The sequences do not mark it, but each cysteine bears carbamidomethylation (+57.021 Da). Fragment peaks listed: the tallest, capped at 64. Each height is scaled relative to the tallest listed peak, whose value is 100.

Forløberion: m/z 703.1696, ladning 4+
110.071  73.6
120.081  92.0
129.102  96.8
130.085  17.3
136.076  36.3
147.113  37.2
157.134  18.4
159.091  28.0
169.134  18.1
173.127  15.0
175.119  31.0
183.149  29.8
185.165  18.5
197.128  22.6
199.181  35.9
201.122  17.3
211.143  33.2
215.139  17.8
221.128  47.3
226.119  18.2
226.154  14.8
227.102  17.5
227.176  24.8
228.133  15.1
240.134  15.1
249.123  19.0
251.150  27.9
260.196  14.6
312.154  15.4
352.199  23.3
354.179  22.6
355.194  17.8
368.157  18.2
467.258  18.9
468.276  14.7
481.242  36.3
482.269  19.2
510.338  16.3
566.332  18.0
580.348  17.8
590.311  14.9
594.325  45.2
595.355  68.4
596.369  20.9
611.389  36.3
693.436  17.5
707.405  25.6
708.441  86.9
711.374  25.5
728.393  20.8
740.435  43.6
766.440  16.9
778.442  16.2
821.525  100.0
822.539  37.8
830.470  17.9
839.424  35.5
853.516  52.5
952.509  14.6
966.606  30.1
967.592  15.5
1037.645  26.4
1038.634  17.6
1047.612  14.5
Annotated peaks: 147.113 y1 | 260.196 y2 | 510.338 y4 | 611.389 y5 | 740.435 y6 | 853.516 y7 | 966.606 y8 | 1037.645 y9 | 226.154 b2 | 482.269 b4 | 595.355 b5 | 708.441 b6 | 821.525 b7 | 1047.612 b9 | 468.276 b12 3+ | 766.440 b13 2+ | 830.470 b14 2+ | 129.102 y1-H2O | 130.085 y1-NH3 | 352.199 int. THL | 354.179 int. PQQ | 355.194 int. PEK | 368.157 int. ETH | 467.258 int. PQQI | 481.242 int. LETH | 580.348 int. PQQIL | 110.071 imm. H
First choice: KPQQILLPEKINEQLALLETHLLK
Reliability: 99%
PTMs: none | Chemical formula: C129H221N33O36 | Calculated mass: 2808.6477 Da | Backbone bonds with an ion: 17 of 23

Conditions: MS/MS fragmentation: HCD. No biological sample was used; the peptides were synthesised.